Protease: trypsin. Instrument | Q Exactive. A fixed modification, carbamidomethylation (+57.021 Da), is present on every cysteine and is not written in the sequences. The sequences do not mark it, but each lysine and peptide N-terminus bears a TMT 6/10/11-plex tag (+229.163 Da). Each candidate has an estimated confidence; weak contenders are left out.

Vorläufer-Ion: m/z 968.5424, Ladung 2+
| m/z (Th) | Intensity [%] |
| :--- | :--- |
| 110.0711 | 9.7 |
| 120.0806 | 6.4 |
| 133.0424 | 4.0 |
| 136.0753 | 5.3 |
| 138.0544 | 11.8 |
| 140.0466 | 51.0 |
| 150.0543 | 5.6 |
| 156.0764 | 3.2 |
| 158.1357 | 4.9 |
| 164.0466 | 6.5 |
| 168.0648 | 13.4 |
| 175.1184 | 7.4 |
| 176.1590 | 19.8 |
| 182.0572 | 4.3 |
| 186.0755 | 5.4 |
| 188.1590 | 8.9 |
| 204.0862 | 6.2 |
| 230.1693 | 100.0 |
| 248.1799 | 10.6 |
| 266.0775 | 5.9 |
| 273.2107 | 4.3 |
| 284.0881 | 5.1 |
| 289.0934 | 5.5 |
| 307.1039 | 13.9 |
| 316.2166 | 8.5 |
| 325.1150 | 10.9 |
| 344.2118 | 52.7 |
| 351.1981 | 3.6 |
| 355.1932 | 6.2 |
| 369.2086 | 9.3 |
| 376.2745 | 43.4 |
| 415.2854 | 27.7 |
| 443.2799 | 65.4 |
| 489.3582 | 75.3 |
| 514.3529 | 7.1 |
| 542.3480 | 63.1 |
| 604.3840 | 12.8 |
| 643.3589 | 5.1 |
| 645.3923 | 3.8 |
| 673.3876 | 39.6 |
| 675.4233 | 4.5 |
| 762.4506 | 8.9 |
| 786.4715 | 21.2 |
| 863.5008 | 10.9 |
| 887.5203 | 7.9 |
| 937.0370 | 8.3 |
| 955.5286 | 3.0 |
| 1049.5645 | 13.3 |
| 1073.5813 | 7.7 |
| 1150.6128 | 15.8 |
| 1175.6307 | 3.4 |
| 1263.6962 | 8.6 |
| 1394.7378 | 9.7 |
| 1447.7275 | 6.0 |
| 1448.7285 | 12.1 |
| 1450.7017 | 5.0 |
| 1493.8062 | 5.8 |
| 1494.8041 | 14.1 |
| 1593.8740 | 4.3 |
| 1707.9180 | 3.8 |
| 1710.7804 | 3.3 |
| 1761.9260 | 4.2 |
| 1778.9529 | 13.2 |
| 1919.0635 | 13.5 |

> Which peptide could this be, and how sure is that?
1. NVVMLTGETSADLK (0.99)

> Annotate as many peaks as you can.
230.1693 whole tag, 316.2166 a1, 344.2118 b1, 376.2745 y1, 415.2854 a2, 443.2799 b2, 489.3582 y2, 514.3529 a3, 542.3480 b3, 604.3840 y3, 645.3923 a4, 673.3876 b4, 675.4233 y4, 762.4506 y5, 786.4715 b5, 863.5008 y6, 887.5203 b6, 1049.5645 y8, 1073.5813 b8, 1150.6128 y9, 1263.6962 y10, 1394.7378 y11, 1447.7275 b12, 1493.8062 y12

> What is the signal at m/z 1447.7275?
The signal at m/z 1447.7275 corresponds to b12, namely the first 12 residues (NVVMLTGETSAD), charge 1+.

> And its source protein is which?
U5 small nuclear ribonucleoprotein 200 kDa helicase (NEMVEDRAFT_v1g158557, A7RH22), residues 1404 to 1417.

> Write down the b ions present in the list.
b1, b2, b3, b4, b5, b6, b8 and b12.

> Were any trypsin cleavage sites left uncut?
Zero missed sites.